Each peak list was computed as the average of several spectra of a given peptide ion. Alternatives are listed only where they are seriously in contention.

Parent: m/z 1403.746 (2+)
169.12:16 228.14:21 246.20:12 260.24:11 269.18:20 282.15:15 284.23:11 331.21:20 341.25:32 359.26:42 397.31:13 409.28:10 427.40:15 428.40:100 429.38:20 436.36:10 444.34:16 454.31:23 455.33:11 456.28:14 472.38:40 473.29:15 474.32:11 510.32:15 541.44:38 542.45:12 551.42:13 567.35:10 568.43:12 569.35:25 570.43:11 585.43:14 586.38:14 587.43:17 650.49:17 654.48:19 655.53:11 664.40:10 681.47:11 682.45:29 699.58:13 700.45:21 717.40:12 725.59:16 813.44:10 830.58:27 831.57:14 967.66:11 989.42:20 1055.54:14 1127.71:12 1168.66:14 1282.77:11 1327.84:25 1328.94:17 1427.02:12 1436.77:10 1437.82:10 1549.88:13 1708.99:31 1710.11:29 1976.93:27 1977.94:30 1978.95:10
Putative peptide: GSTLIINMPGNPNAVAEC(cam)LEALLPALK, probability 0.99
Chemical formula: C123H208N32O38S2; Calculated monoisotopic mass: 2805.4769 Da
Peak labels: 228.14 -> b3-H2O+ | 246.20 -> b3+ | 260.24 -> y2+ | 331.21 -> y3+ or a4+ | 341.25 -> b4-H2O+ | 359.26 -> b4+ | 428.40 -> y4+ | 429.38 -> y4+ isotope | 444.34 -> a5+ | 454.31 -> b5-H2O+ | 472.38 -> b5+ | 473.29 -> b5+ isotope | 541.44 -> y5+ | 542.45 -> y5+ isotope | 567.35 -> b6-H2O+ | 568.43 -> b6-NH3+ | 585.43 -> b6+ | 654.48 -> y6+ | 681.47 -> b7-H2O+ | 682.45 -> b7-NH3+ | 699.58 -> b7+ | 725.59 -> y7+ | 813.44 -> b8-NH3+ | 830.58 -> b8+ | 831.57 -> b8+ isotope | 967.66 -> y9+ | 989.42 -> y19++ | 1127.71 -> y10+ | 1327.84 -> y12+ | 1328.94 -> y12+ isotope | 1708.99 -> y16+ | 1710.11 -> y16+ isotope

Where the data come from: Species sampled: Zea mays. Fragmentation was done with HCD. Fragment masses are of low resolution, good to about 0.5 m/z.